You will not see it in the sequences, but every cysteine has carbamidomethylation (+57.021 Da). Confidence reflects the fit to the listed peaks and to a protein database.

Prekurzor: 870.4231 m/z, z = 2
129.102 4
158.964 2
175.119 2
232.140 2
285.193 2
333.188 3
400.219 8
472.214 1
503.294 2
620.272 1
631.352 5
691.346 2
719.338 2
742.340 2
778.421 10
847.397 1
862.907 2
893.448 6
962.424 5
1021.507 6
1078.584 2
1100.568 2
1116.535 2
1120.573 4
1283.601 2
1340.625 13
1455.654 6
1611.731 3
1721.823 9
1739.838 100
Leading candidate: KGVDGM[Dioxidation]VQDFGAGITGR
Match probability: 90%
Mods: dioxidation on M6 | Chemical formula: C72H118N22O26S | Mass error: +0.5 ppm | Intensity explained: 88% | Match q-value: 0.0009 | From protein: Peptide/opine/nickel ABC uptake transporter, substrate-binding protein (NCAV_0776, A0A2K5AQR5) | Location: 355-371 | Taxon: Candidatus Nitrosocaldus | Precursor neutral mass: 1738.832 Da | Order taken from the database: G2-V3, G11-A12, G13-I14
Peaks accounted for:
175.119	y1
232.140	y2
333.188	y3
503.294	y5
631.352	y7
778.421	y8
893.448	y9
1021.507	y10
1120.573	y11
1283.601	y12
1340.625	y13
1455.654	y14
1611.731	y16
285.193	b3
400.219	b4
620.272	b6
719.338	b7
847.397	b8
962.424	b9
691.346	a7
1739.838	precursor

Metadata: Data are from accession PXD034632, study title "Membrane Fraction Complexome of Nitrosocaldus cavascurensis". The sample is from Candidatus Nitrosocaldus cavascurensis. Experimental condition: material: cell membrane fraction; medium: freshwater medium with 1 mM ammonium chloride and 1 mM pyruvate; setting: bioreactor batch culture at 68 °C, pH 7.0; extract: n-dodecyl-beta-D-maltoside solubilized membrane proteins, blue-native PAGE gel bands. The protease here was trypsin. Instrument: Q Exactive HF. Fragment m/z values are singly charged equivalents where a charge could be assigned, and as recorded otherwise.